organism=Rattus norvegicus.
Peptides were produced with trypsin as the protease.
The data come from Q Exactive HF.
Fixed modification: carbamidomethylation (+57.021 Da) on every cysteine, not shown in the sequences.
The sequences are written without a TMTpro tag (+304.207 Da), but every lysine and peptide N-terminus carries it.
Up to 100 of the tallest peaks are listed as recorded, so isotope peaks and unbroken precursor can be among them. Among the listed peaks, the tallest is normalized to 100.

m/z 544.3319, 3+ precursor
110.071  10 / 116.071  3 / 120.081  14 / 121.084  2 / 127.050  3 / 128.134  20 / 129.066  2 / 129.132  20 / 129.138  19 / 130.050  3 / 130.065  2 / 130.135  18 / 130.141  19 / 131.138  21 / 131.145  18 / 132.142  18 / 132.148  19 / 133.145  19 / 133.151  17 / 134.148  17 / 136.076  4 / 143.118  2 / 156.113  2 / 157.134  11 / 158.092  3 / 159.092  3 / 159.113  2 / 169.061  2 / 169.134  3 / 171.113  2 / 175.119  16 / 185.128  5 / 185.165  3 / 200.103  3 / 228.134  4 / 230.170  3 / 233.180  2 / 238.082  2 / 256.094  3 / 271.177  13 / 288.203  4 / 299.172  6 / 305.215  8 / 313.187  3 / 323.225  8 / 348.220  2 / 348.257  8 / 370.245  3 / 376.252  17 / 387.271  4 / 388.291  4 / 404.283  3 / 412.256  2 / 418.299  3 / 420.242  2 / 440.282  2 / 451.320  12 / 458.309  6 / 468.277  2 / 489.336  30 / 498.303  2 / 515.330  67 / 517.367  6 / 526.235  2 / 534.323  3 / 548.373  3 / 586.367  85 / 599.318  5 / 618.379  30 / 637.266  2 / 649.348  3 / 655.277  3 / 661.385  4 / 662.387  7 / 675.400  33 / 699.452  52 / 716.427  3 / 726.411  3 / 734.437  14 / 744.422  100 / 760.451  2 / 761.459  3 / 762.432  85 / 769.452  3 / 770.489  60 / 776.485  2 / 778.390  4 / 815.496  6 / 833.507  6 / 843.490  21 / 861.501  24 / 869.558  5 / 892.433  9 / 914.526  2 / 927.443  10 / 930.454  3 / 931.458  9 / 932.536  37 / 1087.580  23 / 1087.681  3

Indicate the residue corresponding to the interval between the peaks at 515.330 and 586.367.
The gap is 71.037, which matches alanine (A), residue mass 71.037.

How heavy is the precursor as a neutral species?
1629.974 Da, the result of (m/z minus 1.00728) times 3.

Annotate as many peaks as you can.
ion	m/z
y1	175.119
y2	288.203
y3	387.271
y4	458.309
y5	515.330
y6	586.367
y7	699.452
y8	770.489
y9	869.558
b1	376.252
b2	489.336
b3	618.379
b4	675.400
b5	762.432
b6	861.501
b7	932.536
y1-NH3	158.092
y2-NH3	271.177
y3-NH3	370.245
y5-NH3	498.303
b5-H2O	744.422
b6-H2O	843.490
b7-H2O	914.526
a1	348.257
a5	734.437
a6	833.507
int AG	129.066
int VA-CO	143.118
int AI-CO	157.134
int VA	171.113
int AI	185.128
int AGA	200.103
int GAV	228.134
int AGAV	299.172
int AIAG	313.187
whole tag	305.215
tag reporter	128.134
tag reporter	129.132
tag reporter	129.138
tag reporter	130.135
tag reporter	130.141
tag reporter	131.138
tag reporter	131.145
tag reporter	132.142
tag reporter	132.148
tag reporter	133.145
tag reporter	133.151
tag reporter	134.148

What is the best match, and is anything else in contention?
1) ALEGSVAIAGAVIR (99%)

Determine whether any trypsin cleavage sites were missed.
Zero.

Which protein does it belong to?
Glycerol kinase (Gk, Q63060), residues 323 to 336; it is shared, with other genes numbering 1.

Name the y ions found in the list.
y1, y2, y3, y4, y5, y6, y7, y8 and y9.

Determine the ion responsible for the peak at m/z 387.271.
The peak at m/z 387.271 comes from y3, that is, the last 3 residues (VIR), charge 1+.